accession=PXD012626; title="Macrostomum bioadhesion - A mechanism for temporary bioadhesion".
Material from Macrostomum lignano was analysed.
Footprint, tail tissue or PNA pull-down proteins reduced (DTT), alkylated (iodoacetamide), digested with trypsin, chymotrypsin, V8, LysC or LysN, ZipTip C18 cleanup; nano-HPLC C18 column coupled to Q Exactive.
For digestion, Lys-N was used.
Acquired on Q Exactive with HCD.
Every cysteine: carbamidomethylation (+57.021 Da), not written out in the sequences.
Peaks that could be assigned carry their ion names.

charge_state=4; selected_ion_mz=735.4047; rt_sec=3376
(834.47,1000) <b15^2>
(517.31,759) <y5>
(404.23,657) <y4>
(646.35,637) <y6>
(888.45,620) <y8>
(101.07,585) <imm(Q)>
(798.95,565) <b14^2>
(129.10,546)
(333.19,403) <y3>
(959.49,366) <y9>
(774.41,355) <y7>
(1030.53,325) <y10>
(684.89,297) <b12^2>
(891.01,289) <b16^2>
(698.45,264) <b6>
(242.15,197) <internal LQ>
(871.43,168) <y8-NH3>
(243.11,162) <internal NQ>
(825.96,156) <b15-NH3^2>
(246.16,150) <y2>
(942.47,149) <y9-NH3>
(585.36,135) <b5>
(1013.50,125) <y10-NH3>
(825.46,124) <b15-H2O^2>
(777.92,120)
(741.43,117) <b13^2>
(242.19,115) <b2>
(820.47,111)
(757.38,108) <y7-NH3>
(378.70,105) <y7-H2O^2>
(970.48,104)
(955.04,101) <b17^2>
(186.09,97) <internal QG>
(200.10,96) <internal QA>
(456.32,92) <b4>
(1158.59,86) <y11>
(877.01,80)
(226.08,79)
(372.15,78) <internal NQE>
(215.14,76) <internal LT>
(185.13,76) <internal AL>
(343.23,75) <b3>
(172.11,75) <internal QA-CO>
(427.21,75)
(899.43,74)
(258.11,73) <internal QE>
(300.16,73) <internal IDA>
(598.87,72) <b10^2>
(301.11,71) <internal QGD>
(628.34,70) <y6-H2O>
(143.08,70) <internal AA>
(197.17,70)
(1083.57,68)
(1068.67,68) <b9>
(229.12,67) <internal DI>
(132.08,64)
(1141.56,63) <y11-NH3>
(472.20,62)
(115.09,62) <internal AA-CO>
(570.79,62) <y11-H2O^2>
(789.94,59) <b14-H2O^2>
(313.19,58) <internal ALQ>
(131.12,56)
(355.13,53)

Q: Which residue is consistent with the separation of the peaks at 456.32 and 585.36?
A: The distance between the peaks is 129.04, which fits the residue mass of glutamate (E), 129.04.

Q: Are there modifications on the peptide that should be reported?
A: No, there is none to report.

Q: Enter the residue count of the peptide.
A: The peptide is 27 residues long.

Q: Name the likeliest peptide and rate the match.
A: KLTLEIKELQGDIDALQAANQELASRA
Confidence in the match: confident

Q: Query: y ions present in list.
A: y2, y3, y4, y5, y6, y7, y8, y9, y10 and y11.

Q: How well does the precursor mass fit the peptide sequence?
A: By calculation the m/z is 735.4016, which means an error of +4.3 ppm.